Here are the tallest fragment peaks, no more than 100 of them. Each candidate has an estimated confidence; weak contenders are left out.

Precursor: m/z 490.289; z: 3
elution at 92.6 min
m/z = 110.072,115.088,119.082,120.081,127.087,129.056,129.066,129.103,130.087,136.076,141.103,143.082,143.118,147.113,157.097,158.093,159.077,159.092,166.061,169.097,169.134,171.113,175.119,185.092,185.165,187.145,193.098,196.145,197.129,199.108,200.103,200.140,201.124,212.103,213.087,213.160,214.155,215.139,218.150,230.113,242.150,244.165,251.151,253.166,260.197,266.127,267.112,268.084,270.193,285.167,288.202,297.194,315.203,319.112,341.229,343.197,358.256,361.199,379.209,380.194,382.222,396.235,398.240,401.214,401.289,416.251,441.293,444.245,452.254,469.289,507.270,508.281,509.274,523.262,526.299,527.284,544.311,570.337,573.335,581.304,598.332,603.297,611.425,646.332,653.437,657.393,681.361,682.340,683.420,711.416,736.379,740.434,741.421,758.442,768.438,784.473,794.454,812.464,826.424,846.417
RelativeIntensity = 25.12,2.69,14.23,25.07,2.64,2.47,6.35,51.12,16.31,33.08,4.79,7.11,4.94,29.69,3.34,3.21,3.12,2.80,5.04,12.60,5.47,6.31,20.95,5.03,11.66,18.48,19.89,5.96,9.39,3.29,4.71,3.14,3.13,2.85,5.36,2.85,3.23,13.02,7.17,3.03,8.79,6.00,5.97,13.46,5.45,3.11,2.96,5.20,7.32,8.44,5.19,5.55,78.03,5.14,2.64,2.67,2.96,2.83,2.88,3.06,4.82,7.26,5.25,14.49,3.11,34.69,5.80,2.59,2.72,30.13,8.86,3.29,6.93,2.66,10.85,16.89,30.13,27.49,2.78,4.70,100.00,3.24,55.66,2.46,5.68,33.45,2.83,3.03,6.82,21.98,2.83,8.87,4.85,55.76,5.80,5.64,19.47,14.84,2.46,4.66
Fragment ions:
y1 +K 147.113
y2 +A 218.150
y3 +P 315.203
y4 +T 416.251
y5 +Q 544.311
y6 +L 657.393
y7 +T 758.442
b2 +LR 270.193
b3 +A 341.229
b4 +Q 469.289
b5 +E 598.332
b6 +L 711.416
b7 +T 812.464
y1-H2O 129.103
y1-NH3 130.087
y2-H2O 200.140
y2-NH3 201.124
y3-H2O 297.194
y4-H2O 398.240
y5-H2O 526.299
y5-NH3 527.284
y7-H2O 740.434
y7-NH3 741.421
b2-NH3 253.166
b2-NH3++ 127.087
b5-NH3 581.304
b7-H2O 794.454
a4 441.293
a5 570.337
a6 683.420
a7 784.473
int(PA-CO) 141.103
int(PA) 169.097
int(TP-CO) 171.113
int(LT-CO) 187.145
int(LT-H2O) 197.129
int(TP) 199.108
int(AQ) 200.103
int(QT-H2O) 212.103
int(LQ-CO) 214.155
int(LT) 215.139
int(QT) 230.113
int(LQ) 242.150
int(TLQ) 343.197
int(TLQT) 444.245
First choice: LRAQELTLQTPAK
Estimated confidence: 99%
Mods: none | Calculated monoisotopic mass: 1467.8409 Da | Cleavages seen: 11 of 12 | Source protein: Lysine-specific demethylase 4D (KDM4D, Q6B0I6) | Residues: 460-472 | Protein's organism: Homo sapiens

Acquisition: Taxon: Homo sapiens. Conditions of this sample: strain: HEK293T; material: cells; method: Q Exactive, data-dependent MS/MS. Protein digestion was performed with trypsin. Fragmentation used: HCD.